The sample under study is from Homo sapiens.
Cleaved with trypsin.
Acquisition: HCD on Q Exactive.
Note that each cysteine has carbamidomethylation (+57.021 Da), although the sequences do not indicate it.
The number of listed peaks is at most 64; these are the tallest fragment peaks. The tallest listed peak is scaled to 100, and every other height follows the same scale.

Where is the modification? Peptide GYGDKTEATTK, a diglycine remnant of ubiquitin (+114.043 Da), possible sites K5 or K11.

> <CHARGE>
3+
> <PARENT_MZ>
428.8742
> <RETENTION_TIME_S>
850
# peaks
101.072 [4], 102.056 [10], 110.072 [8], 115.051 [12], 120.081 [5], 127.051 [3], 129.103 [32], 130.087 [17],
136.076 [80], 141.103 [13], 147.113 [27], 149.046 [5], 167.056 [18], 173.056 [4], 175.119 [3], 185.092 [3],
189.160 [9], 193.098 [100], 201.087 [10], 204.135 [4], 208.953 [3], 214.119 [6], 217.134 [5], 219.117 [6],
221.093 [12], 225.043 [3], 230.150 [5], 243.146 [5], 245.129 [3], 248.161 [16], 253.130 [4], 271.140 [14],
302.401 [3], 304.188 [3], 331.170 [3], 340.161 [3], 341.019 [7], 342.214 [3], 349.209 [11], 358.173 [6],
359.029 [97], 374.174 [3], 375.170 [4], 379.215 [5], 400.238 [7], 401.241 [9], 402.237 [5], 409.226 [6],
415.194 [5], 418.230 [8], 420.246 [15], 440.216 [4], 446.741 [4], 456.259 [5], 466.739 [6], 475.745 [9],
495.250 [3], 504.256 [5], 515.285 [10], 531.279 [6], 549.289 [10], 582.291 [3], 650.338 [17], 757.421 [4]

K5 is the modified position, so the peptide reads GYGDK(gg)TEATTK. Evidence: y(1) at 147.113, y(2) at 248.161 and y(6) at 650.338. Fits K5. Does not fit K11.

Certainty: 99%
Explained peaks: [(102.056, "immonium E"), (129.103, "y(1)-18"), (130.087, "y(1)-17"), (136.076, "immonium Y"), (147.113, "y(1)"), (173.056, "GD internal"), (193.098, "a(2)"), (201.087, "EA internal"), (221.093, "b(2)"), (230.150, "y(2)-18"), (248.161, "y(2)"), (349.209, "y(3)"), (358.173, "DK(gg) internal"), (402.237, "y(4)-18"), (415.194, "GDK(gg) internal"), (420.246, "y(4)"), (446.741, "y(7)^2"), (495.250, "y(8)-18^2"), (504.256, "y(8)^2"), (531.279, "y(5)-18"), (549.289, "y(5)"), (650.338, "y(6)")]